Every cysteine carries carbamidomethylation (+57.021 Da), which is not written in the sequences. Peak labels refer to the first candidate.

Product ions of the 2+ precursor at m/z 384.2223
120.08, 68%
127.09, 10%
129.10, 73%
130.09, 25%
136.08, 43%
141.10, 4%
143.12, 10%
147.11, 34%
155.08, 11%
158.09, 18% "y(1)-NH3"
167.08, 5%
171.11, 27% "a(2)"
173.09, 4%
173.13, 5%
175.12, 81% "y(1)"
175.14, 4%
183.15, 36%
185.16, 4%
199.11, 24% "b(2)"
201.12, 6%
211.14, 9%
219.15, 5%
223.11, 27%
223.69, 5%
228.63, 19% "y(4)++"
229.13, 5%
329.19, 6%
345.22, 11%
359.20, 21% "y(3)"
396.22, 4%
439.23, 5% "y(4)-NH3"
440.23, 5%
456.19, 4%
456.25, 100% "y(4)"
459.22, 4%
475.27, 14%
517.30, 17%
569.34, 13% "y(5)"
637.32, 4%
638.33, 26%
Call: TPIPPSR [90%]
Modified residues: none | Formula: C34H58N10O10 | Bond coverage: 4 of 6 | Order not shown by the fragments: T1-P2, P5-S6

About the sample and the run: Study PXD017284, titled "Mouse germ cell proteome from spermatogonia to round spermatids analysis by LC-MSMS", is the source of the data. Origin (species): Mus musculus. The sample: material: male germ cells; fraction: fraction 2. Protein digestion was performed with trypsin. The instrument in this experiment was Q Exactive HF; ions were fragmented by HCD.